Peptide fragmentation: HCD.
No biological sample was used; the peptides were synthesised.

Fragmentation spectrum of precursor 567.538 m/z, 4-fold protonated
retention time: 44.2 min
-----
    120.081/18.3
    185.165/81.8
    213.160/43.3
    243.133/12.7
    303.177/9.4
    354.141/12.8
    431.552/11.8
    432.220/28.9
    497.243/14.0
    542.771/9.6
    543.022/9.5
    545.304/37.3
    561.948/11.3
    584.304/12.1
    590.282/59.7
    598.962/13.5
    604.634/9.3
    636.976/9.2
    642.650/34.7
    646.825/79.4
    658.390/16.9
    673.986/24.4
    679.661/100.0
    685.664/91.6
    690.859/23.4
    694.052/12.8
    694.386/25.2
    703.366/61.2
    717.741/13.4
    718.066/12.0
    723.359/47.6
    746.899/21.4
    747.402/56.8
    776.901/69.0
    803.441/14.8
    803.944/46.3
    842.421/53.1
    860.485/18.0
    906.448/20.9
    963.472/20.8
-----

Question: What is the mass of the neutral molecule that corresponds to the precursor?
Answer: Subtract 1.00728 from the m/z and multiply the result by 4: 2266.123 Da.

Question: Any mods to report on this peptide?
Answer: No, none.

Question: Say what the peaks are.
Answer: 497.243 [y8^2] | 590.282 [y9^2 +W] | 646.825 [y10^2 +I] | 431.552 [y10^3] | 703.366 [y11^2 +I] | 776.901 [y12^2 +F] | 842.421 [y13^2 +M] | 561.948 [y13^3] | 906.448 [y14^2 +Q] | 604.634 [y14^3] | 963.472 [y15^2 +N] | 642.650 [y15^3] | 685.664 [y16^3 +E] | 723.359 [y17^3 +L] | 542.771 [y17^4] | 213.160 [b2 +VL] | 584.304 [b5 +ENQ] | 185.165 [a2] | 243.133 [internal LE] | 120.081 [immonium F] | 543.022 [y17^4 isotope]

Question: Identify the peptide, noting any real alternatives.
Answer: {"VLENQMFIIWNKMNHHGR": "99%"}